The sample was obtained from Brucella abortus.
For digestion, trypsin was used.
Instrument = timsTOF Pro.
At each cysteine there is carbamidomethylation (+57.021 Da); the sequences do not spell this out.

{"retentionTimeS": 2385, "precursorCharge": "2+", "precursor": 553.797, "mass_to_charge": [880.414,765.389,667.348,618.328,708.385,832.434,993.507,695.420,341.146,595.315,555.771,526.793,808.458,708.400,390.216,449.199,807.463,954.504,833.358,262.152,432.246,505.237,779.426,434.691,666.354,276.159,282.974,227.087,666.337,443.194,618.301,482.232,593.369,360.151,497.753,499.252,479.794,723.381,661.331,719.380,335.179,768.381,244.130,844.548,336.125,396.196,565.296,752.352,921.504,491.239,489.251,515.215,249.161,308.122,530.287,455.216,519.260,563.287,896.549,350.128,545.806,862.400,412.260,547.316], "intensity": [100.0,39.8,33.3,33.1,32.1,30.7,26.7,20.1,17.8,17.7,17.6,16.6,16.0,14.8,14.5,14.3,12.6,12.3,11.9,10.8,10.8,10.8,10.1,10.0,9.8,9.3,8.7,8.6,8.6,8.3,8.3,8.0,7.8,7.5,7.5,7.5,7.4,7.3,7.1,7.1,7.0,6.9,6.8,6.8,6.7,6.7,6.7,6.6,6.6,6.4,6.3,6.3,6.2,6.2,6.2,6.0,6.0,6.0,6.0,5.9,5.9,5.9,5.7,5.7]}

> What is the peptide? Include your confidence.
ILDFLDNTR
Probability correct: 99%

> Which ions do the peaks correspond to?
y3+ at 390.216 | y4+ at 505.237 | y5+ at 618.328 | y6+ at 765.389 | y7-H2O+ at 862.400 | y7+ at 880.414 | y8+ at 993.507

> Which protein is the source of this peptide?
Hypothetical membrane protein (BruAb1_0706, Q57E53), residues 372 to 380.